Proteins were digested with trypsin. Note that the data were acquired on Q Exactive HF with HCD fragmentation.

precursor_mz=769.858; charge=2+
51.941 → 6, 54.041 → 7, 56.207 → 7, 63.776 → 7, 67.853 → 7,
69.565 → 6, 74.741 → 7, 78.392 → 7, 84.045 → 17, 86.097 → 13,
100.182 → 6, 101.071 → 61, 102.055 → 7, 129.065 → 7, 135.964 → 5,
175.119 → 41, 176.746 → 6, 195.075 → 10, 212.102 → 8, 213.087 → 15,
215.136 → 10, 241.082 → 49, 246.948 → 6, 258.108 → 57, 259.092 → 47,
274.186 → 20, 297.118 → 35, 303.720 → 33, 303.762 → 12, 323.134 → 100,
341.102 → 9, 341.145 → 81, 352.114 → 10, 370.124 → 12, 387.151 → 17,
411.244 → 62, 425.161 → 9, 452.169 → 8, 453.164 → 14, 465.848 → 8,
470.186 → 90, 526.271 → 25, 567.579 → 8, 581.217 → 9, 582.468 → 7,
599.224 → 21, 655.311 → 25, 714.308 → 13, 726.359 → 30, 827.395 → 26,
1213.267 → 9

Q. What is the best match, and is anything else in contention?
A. (pyro)-QTQEELTAEDHVR, probability 0.99

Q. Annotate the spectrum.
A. b3-H2O (323.13), b4 (470.19), b3 (341.15), y3 (411.24), imm Q (101.07), internal-QE (258.11), internal-EE-H2O (241.08), internal-EE (259.09), y1 (175.12), y6 (726.36), y7 (827.40), y4 (526.27), y5 (655.31), b5 (599.22), y2 (274.19), internal-QEE (387.15), a1 (84.05), b2 (213.09), b4-NH3 (453.16), imm L/I (86.10), b2-H2O (195.08), internal-LT (215.14), b5-H2O (581.22), b4-H2O (452.17), imm E (102.06)

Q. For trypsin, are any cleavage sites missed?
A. No, none.

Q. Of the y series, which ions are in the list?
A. y1, y2, y3, y4, y5, y6 and y7.